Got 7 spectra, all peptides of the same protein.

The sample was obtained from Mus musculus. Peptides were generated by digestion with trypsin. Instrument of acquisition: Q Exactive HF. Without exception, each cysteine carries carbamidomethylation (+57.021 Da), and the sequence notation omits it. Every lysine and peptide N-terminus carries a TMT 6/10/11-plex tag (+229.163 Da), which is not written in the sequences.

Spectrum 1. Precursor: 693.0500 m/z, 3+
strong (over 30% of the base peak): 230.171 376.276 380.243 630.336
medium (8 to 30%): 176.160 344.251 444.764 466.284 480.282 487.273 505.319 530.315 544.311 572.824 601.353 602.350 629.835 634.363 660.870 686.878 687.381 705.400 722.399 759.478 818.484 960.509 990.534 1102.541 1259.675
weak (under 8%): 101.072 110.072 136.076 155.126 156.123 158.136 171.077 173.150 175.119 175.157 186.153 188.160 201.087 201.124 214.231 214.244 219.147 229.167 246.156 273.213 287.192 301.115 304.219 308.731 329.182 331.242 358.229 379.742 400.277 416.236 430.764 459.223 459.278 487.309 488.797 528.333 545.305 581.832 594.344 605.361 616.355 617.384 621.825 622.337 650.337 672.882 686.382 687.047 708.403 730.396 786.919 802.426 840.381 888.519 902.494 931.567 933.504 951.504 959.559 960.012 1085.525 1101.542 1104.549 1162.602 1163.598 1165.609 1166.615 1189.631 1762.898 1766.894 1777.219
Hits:
#1 GKDEAQGDLAEEK	fairly high, 90%
Matched peaks: immonium Q = 101.07, internal EA = 201.09, cleaved tag = 230.17, b_1+ = 287.19, internal QGD = 301.12, y_1+ = 376.28, b_3++ = 380.24, b_4++ = 444.76, b_5++ = 480.28, y_2-H2O+ = 487.31, y_2+ = 505.32, b_6++ = 544.31, b_7++ = 572.82, y_3-H2O+ = 616.36, b_8-NH3++ = 621.83, b_8++ = 630.34, y_3+ = 634.36, b_9++ = 686.88, p-H2O+++ = 687.05, p-NH3+++ = 687.38, y_4+ = 705.40, b_10++ = 722.40, b_3+ = 759.48, b_11++ = 786.92, y_5+ = 818.48, b_4+ = 888.52, a_5+ = 931.57, y_6+ = 933.50, b_5+ = 959.56, y_7+ = 990.53, y_9+ = 1189.63, b_8+ = 1259.68

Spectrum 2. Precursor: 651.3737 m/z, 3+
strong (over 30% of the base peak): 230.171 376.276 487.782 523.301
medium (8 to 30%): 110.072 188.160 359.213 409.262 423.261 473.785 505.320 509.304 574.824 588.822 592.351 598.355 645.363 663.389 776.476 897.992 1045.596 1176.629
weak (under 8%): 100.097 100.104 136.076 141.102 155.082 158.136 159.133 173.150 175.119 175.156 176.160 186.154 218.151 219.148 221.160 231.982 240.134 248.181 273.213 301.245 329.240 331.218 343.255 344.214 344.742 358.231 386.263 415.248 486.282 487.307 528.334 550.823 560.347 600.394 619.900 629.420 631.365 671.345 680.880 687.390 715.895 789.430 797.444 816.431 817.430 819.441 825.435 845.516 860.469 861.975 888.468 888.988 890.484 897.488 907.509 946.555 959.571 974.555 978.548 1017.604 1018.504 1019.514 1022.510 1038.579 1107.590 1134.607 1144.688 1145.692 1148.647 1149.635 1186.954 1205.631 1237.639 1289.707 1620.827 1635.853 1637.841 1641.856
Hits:
#1 EKEEAMLASEK	high, 99%
Matched peaks: cleaved tag = 230.17, a_1+ = 331.22, b_1+ = 359.21, y_1+ = 376.28, b_3++ = 423.26, y_2-H2O+ = 487.31, b_4++ = 487.78, y_2+ = 505.32, b_5++ = 523.30, b_6++ = 588.82, y_3+ = 592.35, b_7++ = 645.36, y_4+ = 663.39, b_8++ = 680.88, internal KEEA = 687.39, y_5+ = 776.48, y_10++ = 797.44, b_3+ = 845.52, y_6-NH3+ = 890.48, y_6+ = 907.51, b_4+ = 974.56, y_7+ = 978.55, a_5+ = 1017.60, b_5+ = 1045.60, y_8+ = 1107.59, a_6+ = 1148.65, b_6+ = 1176.63, b_7+ = 1289.71

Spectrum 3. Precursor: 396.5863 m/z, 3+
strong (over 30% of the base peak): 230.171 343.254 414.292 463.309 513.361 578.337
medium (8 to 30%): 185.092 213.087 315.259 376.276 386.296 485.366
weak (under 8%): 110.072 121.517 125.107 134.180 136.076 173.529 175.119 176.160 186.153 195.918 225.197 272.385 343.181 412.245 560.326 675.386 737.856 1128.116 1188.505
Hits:
#1 LAVPDSK	high, 99%
Matched peaks: internal PD-CO = 185.09, internal PD = 213.09, cleaved tag = 230.17, a_1+ = 315.26, b_1+ = 343.25, y_1+ = 376.28, a_2+ = 386.30, b_2+ = 414.29, y_2+ = 463.31, a_3+ = 485.37, b_3+ = 513.36, y_3-H2O+ = 560.33, y_3+ = 578.34, y_4+ = 675.39

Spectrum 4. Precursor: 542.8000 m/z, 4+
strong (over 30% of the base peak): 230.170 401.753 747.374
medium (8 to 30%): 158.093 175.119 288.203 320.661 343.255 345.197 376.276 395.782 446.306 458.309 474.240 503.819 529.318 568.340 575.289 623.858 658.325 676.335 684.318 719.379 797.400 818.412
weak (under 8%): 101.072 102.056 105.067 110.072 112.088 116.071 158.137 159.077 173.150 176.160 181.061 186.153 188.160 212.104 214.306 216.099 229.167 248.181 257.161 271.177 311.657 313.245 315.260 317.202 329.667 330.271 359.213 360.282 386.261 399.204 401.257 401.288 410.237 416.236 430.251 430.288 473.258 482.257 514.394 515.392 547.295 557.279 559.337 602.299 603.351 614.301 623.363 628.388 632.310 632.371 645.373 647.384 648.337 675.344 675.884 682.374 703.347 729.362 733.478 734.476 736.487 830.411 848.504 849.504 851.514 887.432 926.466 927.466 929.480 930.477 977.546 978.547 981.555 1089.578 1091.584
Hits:
#1 EDTTAASQEDTGKK	high, 99%
Matched peaks: immonium Q = 101.07, immonium E = 102.06, cleaved tag = 230.17, b_1+ = 359.21, y_1+ = 376.28, y_3++ = 395.78, y_4++ = 446.31, b_2+ = 474.24, y_5++ = 503.82, a_3+ = 547.30, b_3-H2O+ = 557.28, y_6-H2O++ = 559.34, y_6++ = 568.34, b_3+ = 575.29, y_7-H2O++ = 623.36, y_7-NH3++ = 623.86, y_7++ = 632.37, a_4+ = 648.34, b_4-H2O+ = 658.33, y_8++ = 675.88, b_4+ = 676.34, a_5+ = 719.38, b_5-H2O+ = 729.36, b_5+ = 747.37, b_6+ = 818.41, b_7-H2O+ = 887.43

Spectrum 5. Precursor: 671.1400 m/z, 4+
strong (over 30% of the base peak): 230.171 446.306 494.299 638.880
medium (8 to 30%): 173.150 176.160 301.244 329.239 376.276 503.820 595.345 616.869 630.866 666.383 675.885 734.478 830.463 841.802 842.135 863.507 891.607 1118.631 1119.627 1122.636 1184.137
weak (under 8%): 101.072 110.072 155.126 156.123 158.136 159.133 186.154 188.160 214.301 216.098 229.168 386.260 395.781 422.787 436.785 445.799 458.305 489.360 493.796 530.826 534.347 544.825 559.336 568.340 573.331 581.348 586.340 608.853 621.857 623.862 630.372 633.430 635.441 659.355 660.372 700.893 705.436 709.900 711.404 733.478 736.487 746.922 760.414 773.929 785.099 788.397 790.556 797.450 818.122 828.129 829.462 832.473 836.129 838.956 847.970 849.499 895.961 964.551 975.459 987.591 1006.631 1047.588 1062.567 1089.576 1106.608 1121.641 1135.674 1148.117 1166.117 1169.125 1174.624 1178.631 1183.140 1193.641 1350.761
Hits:
#1 VGKEDTTAASQEDTGKK	fairly high, 90%
Matched peaks: immonium Q = 101.07, internal SQ = 216.10, cleaved tag = 230.17, a_1+ = 301.24, b_1+ = 329.24, y_1+ = 376.28, b_2+ = 386.26, y_3++ = 395.78, b_4++ = 436.79, y_4++ = 446.31, b_5++ = 494.30, y_5++ = 503.82, b_6++ = 544.83, y_6-H2O++ = 559.34, y_6++ = 568.34, b_7-H2O++ = 586.34, b_7++ = 595.35, b_8-H2O++ = 621.86, y_7-NH3++ = 623.86, b_8++ = 630.87, internal GKED = 659.36, b_9++ = 666.38, y_8++ = 675.89, b_10-H2O++ = 700.89, b_10++ = 709.90, y_9++ = 711.40, y_10++ = 746.92, b_11++ = 773.93, y_16+++ = 785.10, y_3+ = 790.56, y_11++ = 797.45, y_12++ = 847.97, y_4+ = 891.61, b_13++ = 895.96, b_5+ = 987.59, y_5+ = 1006.63, y_6+ = 1135.67, y_8+ = 1350.76

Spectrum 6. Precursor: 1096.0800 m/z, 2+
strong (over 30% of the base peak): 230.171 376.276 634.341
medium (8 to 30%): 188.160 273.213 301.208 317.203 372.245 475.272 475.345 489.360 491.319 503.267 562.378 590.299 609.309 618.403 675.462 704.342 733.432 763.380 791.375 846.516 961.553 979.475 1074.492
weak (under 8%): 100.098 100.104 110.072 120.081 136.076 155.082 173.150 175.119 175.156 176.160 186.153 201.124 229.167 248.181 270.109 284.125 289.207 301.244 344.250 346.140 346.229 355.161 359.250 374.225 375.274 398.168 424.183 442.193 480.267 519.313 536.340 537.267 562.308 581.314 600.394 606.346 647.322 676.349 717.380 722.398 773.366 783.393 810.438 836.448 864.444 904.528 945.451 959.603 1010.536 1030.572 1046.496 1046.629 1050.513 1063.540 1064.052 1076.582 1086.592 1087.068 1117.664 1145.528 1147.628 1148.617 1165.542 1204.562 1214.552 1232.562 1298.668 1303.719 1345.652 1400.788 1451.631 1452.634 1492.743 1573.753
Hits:
#1 SGESGGSPGEASILDELK	high, 99%
Matched peaks: cleaved tag = 230.17, internal PGE = 284.13, a_1+ = 289.21, b_1+ = 317.20, a_2+ = 346.23, internal PGEA = 355.16, y_1-NH3+ = 359.25, b_2+ = 374.23, y_1+ = 376.28, internal PGEAS = 442.19, a_3+ = 475.27, y_2+ = 489.36, b_3+ = 503.27, a_4+ = 562.31, b_4+ = 590.30, y_3-H2O+ = 600.39, y_3+ = 618.40, b_5+ = 647.32, a_6+ = 676.35, b_6+ = 704.34, y_4+ = 733.43, a_7+ = 763.38, b_7-H2O+ = 773.37, b_7+ = 791.38, y_5+ = 846.52, b_9+ = 945.45, y_6+ = 959.60, a_10+ = 1046.50, y_7+ = 1046.63, b_10+ = 1074.49, p-H2O++ = 1087.07, y_8+ = 1117.66, b_11+ = 1145.53, a_12+ = 1204.56, b_12-H2O+ = 1214.55, b_12+ = 1232.56, b_13+ = 1345.65, y_11+ = 1400.79, b_15+ = 1573.75
Another precursor seems to contribute: AAFDM[Oxidation]FDADGGGDISVK, charge 2, m/z 1095.55; its peaks: b_2+ = 372.25, y_2+ = 475.35, b_3+ = 519.31, y_3+ = 562.38, b_4+ = 634.34, y_4+ = 675.46, y_7+ = 904.53, y_8+ = 961.55, y_9+ = 1076.58

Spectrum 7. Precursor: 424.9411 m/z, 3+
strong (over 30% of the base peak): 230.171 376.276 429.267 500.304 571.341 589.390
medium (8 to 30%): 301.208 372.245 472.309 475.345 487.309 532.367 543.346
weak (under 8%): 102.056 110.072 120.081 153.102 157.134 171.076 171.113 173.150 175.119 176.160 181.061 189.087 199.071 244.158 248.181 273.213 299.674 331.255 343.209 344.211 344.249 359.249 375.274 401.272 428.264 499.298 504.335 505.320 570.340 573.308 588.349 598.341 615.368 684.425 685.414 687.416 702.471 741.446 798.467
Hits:
#1 AAGAAIGGVK	high, 99%
Matched peaks: internal IG = 171.11, cleaved tag = 230.17, a_1+ = 273.21, b_1+ = 301.21, a_2+ = 344.25, y_1-NH3+ = 359.25, b_2+ = 372.25, y_1+ = 376.28, a_3+ = 401.27, b_3+ = 429.27, a_4+ = 472.31, y_2+ = 475.35, b_4+ = 500.30, y_3+ = 532.37, a_5+ = 543.35, b_5+ = 571.34, y_4+ = 589.39, b_6+ = 684.43, y_5+ = 702.47, b_7+ = 741.45, b_8+ = 798.47

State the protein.
Smoothelin-like protein 1 (Smtnl1, Q99LM3).

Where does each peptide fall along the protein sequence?
SGESGGSPGEASILDELK (61-78), GKDEAQGDLAEEK (87-99), VGKEDTTAASQEDTGKK (100-116), EDTTAASQEDTGKK (103-116), EKEEAMLASEK (128-138), AAGAAIGGVK (337-346), LAVPDSK (429-435).

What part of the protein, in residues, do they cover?
Coverage: 76 of 459 residues, 17%.